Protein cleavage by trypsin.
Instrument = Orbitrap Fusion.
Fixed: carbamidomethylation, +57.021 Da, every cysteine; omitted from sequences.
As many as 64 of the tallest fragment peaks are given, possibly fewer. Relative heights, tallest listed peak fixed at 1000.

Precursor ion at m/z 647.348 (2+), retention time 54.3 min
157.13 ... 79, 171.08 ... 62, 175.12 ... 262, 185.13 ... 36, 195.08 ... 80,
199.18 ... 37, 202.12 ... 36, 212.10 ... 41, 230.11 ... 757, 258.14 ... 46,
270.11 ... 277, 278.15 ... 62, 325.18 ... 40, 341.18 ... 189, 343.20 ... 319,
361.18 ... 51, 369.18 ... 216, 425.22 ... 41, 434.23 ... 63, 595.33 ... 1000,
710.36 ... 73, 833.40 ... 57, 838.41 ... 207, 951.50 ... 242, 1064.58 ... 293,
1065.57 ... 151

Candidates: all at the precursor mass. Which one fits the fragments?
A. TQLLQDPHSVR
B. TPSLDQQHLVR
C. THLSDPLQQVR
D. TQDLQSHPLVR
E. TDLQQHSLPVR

A; TQLLQDPHSVR. Series b and y, matched ions: 8 for A, 1 for B, 1 for C, 3 for D and 1 for E.

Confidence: 99%
Peaks accounted for:
y1: 175.12
a2: 202.12
b2-H2O: 212.10
b2: 230.11
b3-H2O: 325.18
b3: 343.20
y5: 595.33
y6: 710.36
y7: 838.41
y8: 951.50
y9: 1064.58